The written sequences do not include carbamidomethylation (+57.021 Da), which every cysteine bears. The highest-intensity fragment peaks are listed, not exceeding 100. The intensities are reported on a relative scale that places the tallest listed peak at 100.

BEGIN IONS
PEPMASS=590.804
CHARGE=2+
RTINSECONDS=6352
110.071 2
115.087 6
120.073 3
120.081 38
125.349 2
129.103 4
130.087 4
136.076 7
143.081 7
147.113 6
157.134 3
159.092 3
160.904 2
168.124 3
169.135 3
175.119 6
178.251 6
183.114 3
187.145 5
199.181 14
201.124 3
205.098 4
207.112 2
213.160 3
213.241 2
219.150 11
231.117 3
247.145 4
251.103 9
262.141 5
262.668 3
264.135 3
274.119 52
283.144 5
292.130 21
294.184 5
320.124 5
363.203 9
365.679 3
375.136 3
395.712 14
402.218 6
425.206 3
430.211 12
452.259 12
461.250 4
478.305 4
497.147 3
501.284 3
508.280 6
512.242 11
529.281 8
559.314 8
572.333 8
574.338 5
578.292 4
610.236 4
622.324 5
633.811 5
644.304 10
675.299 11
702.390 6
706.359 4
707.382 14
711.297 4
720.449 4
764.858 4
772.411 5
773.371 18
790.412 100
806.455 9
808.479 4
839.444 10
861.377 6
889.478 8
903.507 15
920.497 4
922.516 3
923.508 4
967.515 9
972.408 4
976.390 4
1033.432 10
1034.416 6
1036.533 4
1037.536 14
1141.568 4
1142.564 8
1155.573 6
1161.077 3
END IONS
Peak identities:
m/z 147.113: y1 +K
m/z 262.141: y2 +D
m/z 508.280: y4 +FV
m/z 622.324: y5 +N
m/z 790.412: y7 +PA
m/z 395.712: y7(2+)
m/z 889.478: y8 +V
m/z 1036.533: y9 +F
m/z 292.130: b3 +GSF
m/z 129.103: y1-H2O
m/z 130.087: y1-NH3
m/z 772.411: y7-H2O
m/z 274.119: b3-H2O
m/z 264.135: a3
m/z 283.144: int. PAN
m/z 430.211: int. PANF
m/z 529.281: int. PANFV
m/z 644.304: int. PANFVD
m/z 120.081: imm F
Likeliest peptide: GSFVPANFVDK - 99%
PTMs: none; Formula: C55H81N13O16; Calculated mass: 1179.5924 Da; Bonds covered: 7 of 10; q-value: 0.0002; Protein's organism: Caenorhabditis elegans; Precursor neutral mass: 1179.593 Da; Residues whose order the peaks leave open: G1-S2, P5-A6, F8-V9
Another precursor seems to contribute: LIDFQGMQHQIGQTR/3 at m/z 591.30, with y1 175.119, y4 461.250, y6 702.390, y8 967.515, y10 1155.573

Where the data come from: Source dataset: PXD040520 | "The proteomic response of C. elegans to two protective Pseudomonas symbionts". The biological source of the sample is Caenorhabditis elegans. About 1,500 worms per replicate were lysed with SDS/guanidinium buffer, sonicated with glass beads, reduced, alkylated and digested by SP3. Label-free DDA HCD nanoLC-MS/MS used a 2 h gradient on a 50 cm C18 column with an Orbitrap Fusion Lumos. Sample details: material: whole body; genotype: wild type; treatment: Pseudomonas lurida MYb11; time: 12 h post L4 (young adult); medium: peptone-free medium plates. Digestion of the proteins employed trypsin. Fragmentation was carried out by HCD, with Orbitrap Fusion Lumos as the instrument.